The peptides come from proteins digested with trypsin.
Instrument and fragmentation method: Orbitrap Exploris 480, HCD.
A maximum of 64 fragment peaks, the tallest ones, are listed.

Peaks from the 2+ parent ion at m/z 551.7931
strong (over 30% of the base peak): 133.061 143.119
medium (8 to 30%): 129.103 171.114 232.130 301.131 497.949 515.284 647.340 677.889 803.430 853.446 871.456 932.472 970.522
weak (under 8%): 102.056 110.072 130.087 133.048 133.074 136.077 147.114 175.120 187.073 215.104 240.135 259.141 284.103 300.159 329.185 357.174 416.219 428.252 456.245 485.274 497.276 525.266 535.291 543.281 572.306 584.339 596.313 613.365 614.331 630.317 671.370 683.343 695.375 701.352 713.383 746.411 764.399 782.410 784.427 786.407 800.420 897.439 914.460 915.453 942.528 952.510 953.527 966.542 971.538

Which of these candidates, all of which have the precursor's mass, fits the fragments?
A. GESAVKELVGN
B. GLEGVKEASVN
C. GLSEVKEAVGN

The answer is B.

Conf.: high
Ion assignments:
imm. E: 102.056
y1: 133.061
a2: 143.119
b2: 171.114
int(EG): 187.073
y2-NH3: 215.104
y2: 232.130
b3: 300.159
a4: 329.185
b4: 357.174
int(KEAS): 416.219
a5: 428.252
b5: 456.245
p-NH3 2+: 543.281
b6: 584.339
y6-NH3: 630.317
y6: 647.340
b7-H2O: 695.375
b7: 713.383
y7: 746.411
b8: 784.427
y8-NH3: 786.407
y8: 803.430
b9-H2O: 853.446
b9: 871.456
y9-H2O: 914.460
y9-NH3: 915.453
y9: 932.472
a10: 942.528
b10-H2O: 952.510
b10: 970.522